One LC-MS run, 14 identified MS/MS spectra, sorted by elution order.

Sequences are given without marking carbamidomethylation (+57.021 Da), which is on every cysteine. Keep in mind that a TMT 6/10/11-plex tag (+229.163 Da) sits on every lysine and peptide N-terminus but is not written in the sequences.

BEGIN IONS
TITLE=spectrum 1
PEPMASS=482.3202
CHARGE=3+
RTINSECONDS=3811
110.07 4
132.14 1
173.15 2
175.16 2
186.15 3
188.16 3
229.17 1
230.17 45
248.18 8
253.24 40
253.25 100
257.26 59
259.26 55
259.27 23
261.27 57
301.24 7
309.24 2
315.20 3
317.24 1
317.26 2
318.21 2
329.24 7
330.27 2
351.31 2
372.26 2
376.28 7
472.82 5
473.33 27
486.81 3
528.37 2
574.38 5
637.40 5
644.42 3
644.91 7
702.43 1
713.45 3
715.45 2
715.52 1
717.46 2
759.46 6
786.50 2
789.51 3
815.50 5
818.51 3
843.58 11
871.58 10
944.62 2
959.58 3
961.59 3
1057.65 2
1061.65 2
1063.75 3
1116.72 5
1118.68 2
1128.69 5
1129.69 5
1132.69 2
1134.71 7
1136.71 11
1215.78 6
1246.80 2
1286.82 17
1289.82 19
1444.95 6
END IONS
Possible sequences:
#1 VKGQTPK, probability 0.90
Molecular formula: C57[13C]12H120N13[15N]3O16
Precursor mass error: +0.4 ppm
Peak assignments: 230.17 (whole tag), 301.24 (a1), 329.24 (b1), 372.26 (b3^2+), 376.28 (y1), 473.33 (y2), 486.81 (b5^2+), 574.38 (y3), 702.43 (y4), 715.52 (a3), 759.46 (y5), 843.58 (a4), 871.58 (b4), 1116.72 (y6), 1444.95 (prec)

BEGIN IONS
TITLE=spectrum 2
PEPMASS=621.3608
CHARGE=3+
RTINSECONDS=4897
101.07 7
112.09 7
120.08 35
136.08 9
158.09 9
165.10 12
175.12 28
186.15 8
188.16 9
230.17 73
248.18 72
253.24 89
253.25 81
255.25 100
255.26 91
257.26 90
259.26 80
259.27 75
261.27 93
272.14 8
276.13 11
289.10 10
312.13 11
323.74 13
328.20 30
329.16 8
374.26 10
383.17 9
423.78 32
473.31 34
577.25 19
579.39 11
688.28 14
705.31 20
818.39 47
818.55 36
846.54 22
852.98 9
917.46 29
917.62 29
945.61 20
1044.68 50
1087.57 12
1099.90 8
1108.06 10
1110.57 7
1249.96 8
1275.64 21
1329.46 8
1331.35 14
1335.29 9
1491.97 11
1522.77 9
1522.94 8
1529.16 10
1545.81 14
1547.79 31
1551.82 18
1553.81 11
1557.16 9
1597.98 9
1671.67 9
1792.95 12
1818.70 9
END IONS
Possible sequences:
#1 KSTAVVLQCAGNR, probability 0.90
Molecular formula: C73[13C]8H142N22[15N]2O23S
Precursor mass error: -0.2 ppm
Species: Mytilus galloprovincialis
Peak assignments: 101.07 (imm(Q)), 112.09 (imm(R-NH3)), 158.09 (y1-NH3), 175.12 (y1), 230.17 (whole tag), 272.14 (y2-NH3), 289.10 (CAG internal), 329.16 (y3-NH3), 423.78 (b4^2+), 473.31 (b5^2+), 577.25 (y5), 579.39 (b7^2+), 688.28 (y6-NH3), 705.31 (y6), 818.39 (y7), 818.55 (a4), 846.54 (b4), 917.46 (y8), 917.62 (a5), 945.61 (b5), 1044.68 (b6), 1087.57 (y10), 1275.64 (y12)

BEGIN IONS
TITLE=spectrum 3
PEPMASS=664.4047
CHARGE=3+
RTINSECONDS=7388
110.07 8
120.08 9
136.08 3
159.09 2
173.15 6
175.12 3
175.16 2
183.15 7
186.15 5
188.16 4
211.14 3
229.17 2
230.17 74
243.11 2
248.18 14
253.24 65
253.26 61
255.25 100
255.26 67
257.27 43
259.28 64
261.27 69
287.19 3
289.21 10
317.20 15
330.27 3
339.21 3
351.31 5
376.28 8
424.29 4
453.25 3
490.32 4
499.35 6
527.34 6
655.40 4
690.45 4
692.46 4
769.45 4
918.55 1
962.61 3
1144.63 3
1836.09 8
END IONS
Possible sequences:
#1 SPIQNFLDKNK, probability 0.90
Molecular formula: C82[13C]12H154N19[15N]3O24
Precursor mass error: +5.2 ppm
Species: Mytilus galloprovincialis
Peak assignments: 120.08 (imm(F)), 230.17 (whole tag), 289.21 (a1), 317.20 (b1), 376.28 (y1), 424.29 (y3^2+), 490.32 (y2), 499.35 (a3), 527.34 (b3), 655.40 (b4), 769.45 (b5), 962.61 (y4), 1144.63 (b8)

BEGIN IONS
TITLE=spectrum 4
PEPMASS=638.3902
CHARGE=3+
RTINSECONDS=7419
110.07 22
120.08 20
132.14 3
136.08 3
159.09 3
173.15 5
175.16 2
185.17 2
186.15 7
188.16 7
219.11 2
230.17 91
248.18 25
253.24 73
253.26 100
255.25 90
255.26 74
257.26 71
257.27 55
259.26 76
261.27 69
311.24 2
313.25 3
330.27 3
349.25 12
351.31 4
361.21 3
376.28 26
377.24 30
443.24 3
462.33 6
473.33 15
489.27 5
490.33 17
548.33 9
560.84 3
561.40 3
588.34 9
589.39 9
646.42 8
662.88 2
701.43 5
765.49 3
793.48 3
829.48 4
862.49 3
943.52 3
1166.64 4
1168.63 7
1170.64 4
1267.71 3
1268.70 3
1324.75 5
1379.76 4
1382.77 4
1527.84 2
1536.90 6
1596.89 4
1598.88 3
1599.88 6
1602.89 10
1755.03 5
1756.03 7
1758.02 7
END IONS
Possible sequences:
#1 FLVGFTNKGDK, probability 0.90
Molecular formula: C81[13C]12H148N17[15N]3O22
Precursor mass error: +5.1 ppm
Species: Mytilus galloprovincialis
Peak assignments: 120.08 (imm(F)), 230.17 (whole tag), 349.25 (a1), 376.28 (y1), 377.24 (b1), 462.33 (a2), 490.33 (b2), 548.33 (y3), 560.84 (y6^2+), 561.40 (a3), 589.39 (b3), 646.42 (b4), 662.88 (y8^2+), 765.49 (a5), 793.48 (b5)

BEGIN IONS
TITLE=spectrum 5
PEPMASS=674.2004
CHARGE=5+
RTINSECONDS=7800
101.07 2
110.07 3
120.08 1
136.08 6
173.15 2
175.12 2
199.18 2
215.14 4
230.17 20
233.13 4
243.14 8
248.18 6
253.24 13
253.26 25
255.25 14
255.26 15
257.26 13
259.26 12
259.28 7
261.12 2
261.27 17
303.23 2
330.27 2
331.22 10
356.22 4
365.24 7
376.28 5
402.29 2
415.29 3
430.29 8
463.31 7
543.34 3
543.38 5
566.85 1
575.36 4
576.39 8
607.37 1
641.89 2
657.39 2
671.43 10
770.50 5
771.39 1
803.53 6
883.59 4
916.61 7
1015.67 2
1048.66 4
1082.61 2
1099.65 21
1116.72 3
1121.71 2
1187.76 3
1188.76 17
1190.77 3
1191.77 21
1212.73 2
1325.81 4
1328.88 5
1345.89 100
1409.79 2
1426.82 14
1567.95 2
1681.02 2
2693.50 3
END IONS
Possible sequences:
#1 KGQLYTYNPYIEIIIPNKENIR, probability 0.90
Molecular formula: C148[13C]12H255N34[15N]3O41
Precursor mass error: +10.0 ppm
Species: Mytilus galloprovincialis
Peak assignments: 101.07 (imm(Q)), 136.08 (imm(Y)), 175.12 (y1), 230.17 (whole tag), 575.36 (b6^2+), 1048.66 (b5), 1082.61 (y7-NH3), 1099.65 (y7), 1212.73 (y8), 1325.81 (y9), 1409.79 (b8-NH3), 1426.82 (b8), 1567.95 (y11), 1681.02 (y12)

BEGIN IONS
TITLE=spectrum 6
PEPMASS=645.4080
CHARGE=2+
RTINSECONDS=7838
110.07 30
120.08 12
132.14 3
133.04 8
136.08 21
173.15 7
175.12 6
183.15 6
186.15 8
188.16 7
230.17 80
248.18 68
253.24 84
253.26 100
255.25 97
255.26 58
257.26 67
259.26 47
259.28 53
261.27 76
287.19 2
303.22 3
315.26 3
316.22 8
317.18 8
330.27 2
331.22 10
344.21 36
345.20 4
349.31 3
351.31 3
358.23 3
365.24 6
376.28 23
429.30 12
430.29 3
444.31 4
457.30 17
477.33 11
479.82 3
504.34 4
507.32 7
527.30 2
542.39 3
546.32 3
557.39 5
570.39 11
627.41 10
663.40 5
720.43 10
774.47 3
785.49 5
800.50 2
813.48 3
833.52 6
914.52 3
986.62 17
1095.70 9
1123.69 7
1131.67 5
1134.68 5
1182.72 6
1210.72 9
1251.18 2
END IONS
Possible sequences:
#1 NLLGWTK, probability 0.90
Molecular formula: C55[13C]8H102N12[15N]2O14
Precursor mass error: +8.2 ppm
Species: Mytilus galloprovincialis
Peak assignments: 230.17 (whole tag), 316.22 (a1), 344.21 (b1), 376.28 (y1), 429.30 (a2), 457.30 (b2), 477.33 (y2), 542.39 (a3), 570.39 (b3), 627.41 (b4), 663.40 (y3), 720.43 (y4), 785.49 (a5), 813.48 (b5), 833.52 (y5)

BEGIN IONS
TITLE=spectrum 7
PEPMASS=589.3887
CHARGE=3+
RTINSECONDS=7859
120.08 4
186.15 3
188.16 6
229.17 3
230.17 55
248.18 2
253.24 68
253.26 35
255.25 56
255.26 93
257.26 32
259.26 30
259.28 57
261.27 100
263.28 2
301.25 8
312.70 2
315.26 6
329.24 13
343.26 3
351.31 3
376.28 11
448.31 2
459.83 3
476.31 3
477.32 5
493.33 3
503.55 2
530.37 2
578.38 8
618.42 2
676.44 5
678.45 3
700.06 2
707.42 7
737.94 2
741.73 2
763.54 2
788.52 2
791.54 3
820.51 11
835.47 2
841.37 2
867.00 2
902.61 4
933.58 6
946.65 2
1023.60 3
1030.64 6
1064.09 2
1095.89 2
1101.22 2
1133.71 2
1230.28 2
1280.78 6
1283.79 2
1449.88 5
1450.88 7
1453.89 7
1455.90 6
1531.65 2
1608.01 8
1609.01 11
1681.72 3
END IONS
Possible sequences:
#1 VFKLLETTK, probability 0.90
Molecular formula: C75[13C]12H147N14[15N]3O20
Precursor mass error: +6.8 ppm
Peak assignments: 120.08 (imm(F)), 230.17 (whole tag), 301.25 (a1), 329.24 (b1), 376.28 (y1), 448.31 (a2), 476.31 (b2), 477.32 (y2), 530.37 (b5^2+), 578.38 (y3), 707.42 (y4), 820.51 (y5), 933.58 (y6), 946.65 (b4)

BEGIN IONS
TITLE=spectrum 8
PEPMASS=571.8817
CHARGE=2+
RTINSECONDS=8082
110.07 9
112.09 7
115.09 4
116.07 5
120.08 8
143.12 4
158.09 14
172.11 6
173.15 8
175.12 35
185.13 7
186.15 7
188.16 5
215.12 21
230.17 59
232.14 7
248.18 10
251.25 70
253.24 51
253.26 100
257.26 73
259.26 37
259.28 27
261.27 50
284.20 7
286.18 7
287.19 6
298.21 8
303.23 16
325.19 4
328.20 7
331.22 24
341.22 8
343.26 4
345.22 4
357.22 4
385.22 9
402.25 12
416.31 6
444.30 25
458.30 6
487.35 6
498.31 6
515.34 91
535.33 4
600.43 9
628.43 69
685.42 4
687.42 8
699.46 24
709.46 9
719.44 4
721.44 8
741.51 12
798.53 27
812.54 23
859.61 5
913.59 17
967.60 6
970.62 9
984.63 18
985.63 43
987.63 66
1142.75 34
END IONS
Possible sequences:
#1 TLAIIGLGR, probability 0.99
Molecular formula: C49[13C]4H96N13[15N]O13
Precursor mass error: +9.0 ppm
Species: Mytilus galloprovincialis
Peak assignments: 112.09 (imm(R-NH3)), 158.09 (y1-NH3), 175.12 (y1), 215.12 (y2-NH3), 230.17 (whole tag), 232.14 (y2), 284.20 (IIG internal), 298.21 (LAI internal), 303.23 (a1), 328.20 (y3-NH3), 331.22 (b1), 341.22 (IGLG internal), 345.22 (y3), 385.22 (y4-NH3), 402.25 (y4), 416.31 (a2), 444.30 (b2), 487.35 (a3), 498.31 (y5-NH3), 515.34 (b3), 600.43 (a4), 628.43 (b4), 699.46 (y7), 741.51 (b5), 798.53 (b6), 812.54 (y8), 1142.75 (prec)

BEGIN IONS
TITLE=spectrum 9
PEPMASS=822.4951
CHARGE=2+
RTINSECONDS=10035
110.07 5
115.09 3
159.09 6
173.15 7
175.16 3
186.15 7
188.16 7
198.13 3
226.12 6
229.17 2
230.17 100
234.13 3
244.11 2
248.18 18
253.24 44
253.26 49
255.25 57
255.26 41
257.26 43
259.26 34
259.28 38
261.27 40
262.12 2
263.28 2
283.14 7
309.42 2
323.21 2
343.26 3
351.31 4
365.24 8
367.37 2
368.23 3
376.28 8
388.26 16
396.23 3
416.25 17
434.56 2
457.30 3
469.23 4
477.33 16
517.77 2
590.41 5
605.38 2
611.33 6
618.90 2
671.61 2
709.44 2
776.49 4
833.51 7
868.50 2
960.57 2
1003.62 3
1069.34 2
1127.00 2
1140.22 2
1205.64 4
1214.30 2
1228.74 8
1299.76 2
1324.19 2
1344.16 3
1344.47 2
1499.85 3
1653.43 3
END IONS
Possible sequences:
#1 WPQGLGWLTK, probability 0.90
Molecular formula: C74[13C]8H124N16[15N]2O17
Precursor mass error: +9.5 ppm
Species: Mytilus galloprovincialis
Peak assignments: 159.09 (imm(W)), 230.17 (whole tag), 376.28 (y1), 388.26 (a1), 416.25 (b1), 477.33 (y2), 590.41 (y3), 776.49 (y4), 833.51 (y5), 1003.62 (y7), 1228.74 (y9)

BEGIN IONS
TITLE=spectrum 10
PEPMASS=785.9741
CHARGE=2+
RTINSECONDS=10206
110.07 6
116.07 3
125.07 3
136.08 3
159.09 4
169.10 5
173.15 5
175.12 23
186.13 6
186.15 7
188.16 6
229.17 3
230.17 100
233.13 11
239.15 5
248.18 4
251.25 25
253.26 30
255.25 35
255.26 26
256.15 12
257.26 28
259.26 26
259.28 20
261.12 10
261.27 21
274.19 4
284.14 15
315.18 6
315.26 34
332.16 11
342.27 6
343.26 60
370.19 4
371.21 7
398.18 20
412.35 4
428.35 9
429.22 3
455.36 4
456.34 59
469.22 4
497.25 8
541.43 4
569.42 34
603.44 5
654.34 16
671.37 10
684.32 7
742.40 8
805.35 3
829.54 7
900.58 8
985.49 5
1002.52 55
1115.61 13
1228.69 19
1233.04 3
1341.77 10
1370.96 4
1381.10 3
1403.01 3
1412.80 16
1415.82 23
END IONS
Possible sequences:
#1 ILIPYAPWNVR, probability 0.99
Molecular formula: C74[13C]4H120N17[15N]O16
Precursor mass error: +6.5 ppm
Species: Mytilus galloprovincialis
Peak assignments: 136.08 (imm(Y)), 159.09 (imm(W)), 169.10 (AP internal), 175.12 (y1), 230.17 (whole tag), 233.13 (PY-CO internal), 256.15 (PW-CO internal), 261.12 (PY internal), 274.19 (y2), 284.14 (PW internal), 315.26 (a1), 332.16 (PYA internal), 343.26 (b1), 371.21 (y3-NH3), 398.18 (PWN internal), 428.35 (a2), 429.22 (PYAP internal), 456.34 (b2), 469.22 (APWN internal), 497.25 (PWNV internal), 541.43 (a3), 569.42 (b3), 654.34 (y5-NH3), 671.37 (y5), 742.40 (y6), 829.54 (b5), 900.58 (b6), 985.49 (y8-NH3), 1002.52 (y8), 1115.61 (y9), 1228.69 (y10)

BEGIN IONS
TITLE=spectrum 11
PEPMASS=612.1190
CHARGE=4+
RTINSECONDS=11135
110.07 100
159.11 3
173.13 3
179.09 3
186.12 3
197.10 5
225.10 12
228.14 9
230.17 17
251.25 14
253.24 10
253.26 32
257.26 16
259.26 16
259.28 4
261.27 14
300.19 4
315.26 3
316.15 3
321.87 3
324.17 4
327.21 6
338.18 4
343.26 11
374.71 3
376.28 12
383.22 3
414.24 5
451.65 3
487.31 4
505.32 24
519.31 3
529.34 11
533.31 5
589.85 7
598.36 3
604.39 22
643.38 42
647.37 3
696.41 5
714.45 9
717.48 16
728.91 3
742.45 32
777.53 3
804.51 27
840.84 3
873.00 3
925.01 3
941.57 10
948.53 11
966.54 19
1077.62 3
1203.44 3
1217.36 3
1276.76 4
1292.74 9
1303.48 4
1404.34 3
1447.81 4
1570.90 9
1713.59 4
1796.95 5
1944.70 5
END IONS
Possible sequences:
#1 IWNVHSVLNVLHSLVEK, probability 0.99
Molecular formula: C108[13C]8H187N27[15N]2O28
Precursor mass error: +6.5 ppm
Peak assignments: 110.07 (imm(H)), 197.10 (HS-CO internal), 225.10 (HS internal), 228.14 (LN internal), 230.17 (whole tag), 300.19 (SVL internal), 315.26 (a1), 324.17 (VHS internal), 327.21 (VLN internal), 338.18 (LHS internal), 343.26 (b1), 376.28 (y1), 414.24 (SVLN internal), 487.31 (y2-H2O), 505.32 (y2), 529.34 (b2), 533.31 (b7^2+), 589.85 (b8^2+), 604.39 (y3), 643.38 (b3), 696.41 (b10^2+), 714.45 (a4), 717.48 (y4), 742.45 (b4), 804.51 (y5), 941.57 (y6), 948.53 (b6-H2O), 966.54 (b6), 1292.74 (b9)

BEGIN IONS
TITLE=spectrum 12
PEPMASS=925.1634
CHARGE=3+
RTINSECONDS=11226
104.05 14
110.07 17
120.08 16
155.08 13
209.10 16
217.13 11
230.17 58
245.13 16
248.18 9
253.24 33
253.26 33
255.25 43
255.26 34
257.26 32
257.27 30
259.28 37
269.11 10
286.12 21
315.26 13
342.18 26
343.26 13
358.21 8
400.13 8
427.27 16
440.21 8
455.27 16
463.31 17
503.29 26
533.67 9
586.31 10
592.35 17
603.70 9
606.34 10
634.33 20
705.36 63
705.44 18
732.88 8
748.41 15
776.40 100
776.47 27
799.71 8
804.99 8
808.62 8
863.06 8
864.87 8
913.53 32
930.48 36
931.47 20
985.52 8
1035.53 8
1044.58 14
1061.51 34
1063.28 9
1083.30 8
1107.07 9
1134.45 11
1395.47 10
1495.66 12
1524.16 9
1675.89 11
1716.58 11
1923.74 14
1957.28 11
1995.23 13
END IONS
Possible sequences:
#1 ICMAAPGMLTPPFIMHALESK, probability 0.99
Molecular formula: C119[13C]8H207N27[15N]2O31S4
Precursor mass error: +2.8 ppm
Species: Mytilus galloprovincialis
Peak assignments: 104.05 (imm(M)), 110.07 (imm(H)), 120.08 (imm(F)), 230.17 (whole tag), 286.12 (PGM internal), 315.26 (a1), 342.18 (PPF internal), 343.26 (b1), 358.21 (PFI internal), 455.27 (PPFI internal), 463.31 (y2), 503.29 (b2), 586.31 (PPFIM internal), 592.35 (y3), 606.34 (a3), 634.33 (b3), 705.36 (b4), 705.44 (y4), 748.41 (a5), 776.40 (b5), 776.47 (y5), 913.53 (y6), 930.48 (b7), 1044.58 (y7), 1061.51 (b8)

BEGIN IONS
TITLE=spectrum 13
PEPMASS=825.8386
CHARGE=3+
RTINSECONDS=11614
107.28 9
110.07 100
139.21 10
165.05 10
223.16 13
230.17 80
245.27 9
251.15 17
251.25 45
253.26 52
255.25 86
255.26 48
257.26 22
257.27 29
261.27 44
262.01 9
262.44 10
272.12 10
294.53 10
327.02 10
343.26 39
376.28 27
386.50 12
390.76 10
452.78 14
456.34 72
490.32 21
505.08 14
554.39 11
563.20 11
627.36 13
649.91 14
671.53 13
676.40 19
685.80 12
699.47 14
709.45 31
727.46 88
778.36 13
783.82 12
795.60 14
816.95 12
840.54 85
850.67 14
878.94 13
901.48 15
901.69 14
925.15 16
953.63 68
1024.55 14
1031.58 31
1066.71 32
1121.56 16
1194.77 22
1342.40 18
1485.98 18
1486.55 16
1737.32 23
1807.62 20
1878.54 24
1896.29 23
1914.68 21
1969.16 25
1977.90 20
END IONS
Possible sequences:
#1 LLPSSILLQHLLQNWNK, probability 0.99
Molecular formula: C110[13C]8H193N27[15N]2O28
Precursor mass error: +6.5 ppm
Species: Mytilus galloprovincialis
Peak assignments: 110.07 (imm(H)), 223.16 (HL-CO internal), 230.17 (whole tag), 251.15 (HL internal), 272.12 (PSS internal), 343.26 (b1), 376.28 (y1), 456.34 (b2), 490.32 (y2), 676.40 (y3), 709.45 (b5-H2O), 727.46 (b5), 840.54 (b6), 901.48 (y5-NH3), 953.63 (b7), 1031.58 (y6), 1066.71 (b8), 1194.77 (b9), 1969.16 (b15-NH3)

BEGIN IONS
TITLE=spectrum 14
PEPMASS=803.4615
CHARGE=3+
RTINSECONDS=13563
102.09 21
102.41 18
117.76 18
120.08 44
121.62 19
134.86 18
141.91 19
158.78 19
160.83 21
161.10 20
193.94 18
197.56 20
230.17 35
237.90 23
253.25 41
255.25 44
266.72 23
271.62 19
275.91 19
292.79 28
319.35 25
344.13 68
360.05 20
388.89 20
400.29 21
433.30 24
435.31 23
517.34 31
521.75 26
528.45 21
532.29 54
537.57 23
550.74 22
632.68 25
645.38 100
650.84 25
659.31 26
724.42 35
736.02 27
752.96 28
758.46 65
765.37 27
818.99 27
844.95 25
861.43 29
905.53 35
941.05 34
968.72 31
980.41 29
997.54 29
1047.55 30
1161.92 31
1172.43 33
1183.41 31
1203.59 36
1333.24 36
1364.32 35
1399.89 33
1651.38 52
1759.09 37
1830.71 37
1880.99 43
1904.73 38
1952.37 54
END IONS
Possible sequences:
#1 NSTIIFPLPMDLLSGFGK, probability 0.90
Molecular formula: C107[13C]8H184N22[15N]2O29S
Precursor mass error: +1.5 ppm
Peak assignments: 120.08 (imm(F)), 230.17 (whole tag), 433.30 (y2), 532.29 (b3), 645.38 (b4), 724.42 (y5), 758.46 (b5), 905.53 (b6)

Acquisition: The sample was taken from Mytilus galloprovincialis. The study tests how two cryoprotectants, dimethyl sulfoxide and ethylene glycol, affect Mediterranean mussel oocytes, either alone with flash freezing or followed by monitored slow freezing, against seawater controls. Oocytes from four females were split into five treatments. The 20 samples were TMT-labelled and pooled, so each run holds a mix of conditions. Sample details: material: oocytes; multiplexed conditions: seawater control, DMSO 1.5 M, ethylene glycol 1.5 M, each cryoprotectant with flash freezing or monitored slow freezing; fraction: 8. The enzyme used for digestion was trypsin. Mass spectrometer: LTQ Orbitrap Elite.